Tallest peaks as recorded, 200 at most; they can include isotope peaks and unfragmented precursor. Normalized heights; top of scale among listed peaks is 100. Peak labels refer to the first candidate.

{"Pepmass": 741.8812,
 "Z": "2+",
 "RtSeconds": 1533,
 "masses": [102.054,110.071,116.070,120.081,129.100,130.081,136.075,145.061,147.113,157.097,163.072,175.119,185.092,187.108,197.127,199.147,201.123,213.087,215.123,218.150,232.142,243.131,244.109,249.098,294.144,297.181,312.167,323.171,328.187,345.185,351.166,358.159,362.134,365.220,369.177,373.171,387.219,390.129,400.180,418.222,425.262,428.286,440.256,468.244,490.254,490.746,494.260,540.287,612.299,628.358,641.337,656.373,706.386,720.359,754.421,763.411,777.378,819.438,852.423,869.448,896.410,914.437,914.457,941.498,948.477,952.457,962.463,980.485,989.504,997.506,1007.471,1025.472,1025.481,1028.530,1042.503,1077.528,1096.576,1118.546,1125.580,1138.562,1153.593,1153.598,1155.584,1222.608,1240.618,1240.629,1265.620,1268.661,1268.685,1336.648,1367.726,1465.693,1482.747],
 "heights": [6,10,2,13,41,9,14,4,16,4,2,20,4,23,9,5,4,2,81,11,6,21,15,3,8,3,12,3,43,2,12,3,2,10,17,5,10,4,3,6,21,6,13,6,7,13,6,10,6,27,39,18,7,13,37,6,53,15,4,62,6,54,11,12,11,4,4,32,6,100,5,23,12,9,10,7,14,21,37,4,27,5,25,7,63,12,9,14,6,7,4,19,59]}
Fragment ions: 147.113 (y1 +K) | 218.150 (y2 +A) | 365.220 (y3 +F) | 494.260 (y4 +E) | 720.359 (y6 +PE) | 777.378 (y7 +G) | 914.437 (y8 +H) | 1042.503 (y9 +Q) | 1155.584 (y10 +L) | 1268.661 (y11 +L) | 1367.726 (y12 +V) | 328.187 (b3 +DVL) | 706.386 (b6 +LQH) | 763.411 (b7 +G) | 989.504 (b9 +PE) | 1118.546 (b10 +E) | 1265.620 (b11 +F) | 1336.648 (b12 +A) | 201.123 (y2-NH3) | 1025.472 (y9-NH3) | 1138.562 (y10-NH3) | 345.185 (b6-NH3^2) | 187.108 (a2) | 102.054 (Imm-E) | 110.071 (Imm-H) | 120.081 (Imm-F)
Assignment: DVLLQHGPEEFAK
Conf.: high, 99%
Mods: none
Theoretical neutral mass: 1481.7514 Da
Error: -2.4 ppm
Backbone bonds with an ion: 11 of 12
Order taken from the database: P8-E9

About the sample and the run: Digestion of the proteins employed trypsin.